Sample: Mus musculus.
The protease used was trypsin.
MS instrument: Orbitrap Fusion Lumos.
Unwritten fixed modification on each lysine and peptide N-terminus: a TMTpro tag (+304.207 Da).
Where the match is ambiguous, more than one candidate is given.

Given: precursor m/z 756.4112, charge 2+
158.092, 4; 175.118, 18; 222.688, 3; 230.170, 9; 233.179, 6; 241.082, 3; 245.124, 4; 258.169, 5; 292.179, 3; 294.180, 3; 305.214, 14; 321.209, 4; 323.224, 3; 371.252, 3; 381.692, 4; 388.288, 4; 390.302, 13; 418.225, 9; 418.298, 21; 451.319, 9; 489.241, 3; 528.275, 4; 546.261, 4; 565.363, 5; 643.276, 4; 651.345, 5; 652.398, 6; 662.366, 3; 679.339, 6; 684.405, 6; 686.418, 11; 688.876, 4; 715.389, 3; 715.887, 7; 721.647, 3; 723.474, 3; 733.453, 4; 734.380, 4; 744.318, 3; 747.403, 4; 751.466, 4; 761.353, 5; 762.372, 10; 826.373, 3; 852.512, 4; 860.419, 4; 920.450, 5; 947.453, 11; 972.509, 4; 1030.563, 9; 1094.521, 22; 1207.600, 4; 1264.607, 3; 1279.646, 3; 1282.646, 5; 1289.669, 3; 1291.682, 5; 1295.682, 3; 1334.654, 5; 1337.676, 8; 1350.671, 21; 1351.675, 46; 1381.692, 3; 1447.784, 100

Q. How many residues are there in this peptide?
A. Peptide length = 11 residues.

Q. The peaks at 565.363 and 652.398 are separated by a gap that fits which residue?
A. gap=87.035; residue=serine (S); residue mass=87.032

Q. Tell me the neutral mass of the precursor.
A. Taking the proton mass 1.00728 off the m/z and then multiplying by 2 gives 1510.808 Da.

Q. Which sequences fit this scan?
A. IFSVTNGGQER, confident, 99%

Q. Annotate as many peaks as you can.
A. 175.118 y1, 489.241 y4, 546.261 y5, 761.353 y7, 860.419 y8, 947.453 y9, 1094.521 y10, 418.298 b1, 565.363 b2, 652.398 b3, 751.466 b4, 852.512 b5, 158.092 y1-NH3, 643.276 y6-NH3, 733.453 b4-H2O, 390.302 a1, 723.474 a4, 747.403 p-H2O^2+, 305.214 tag ion

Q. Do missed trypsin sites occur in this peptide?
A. Missed sites: 0.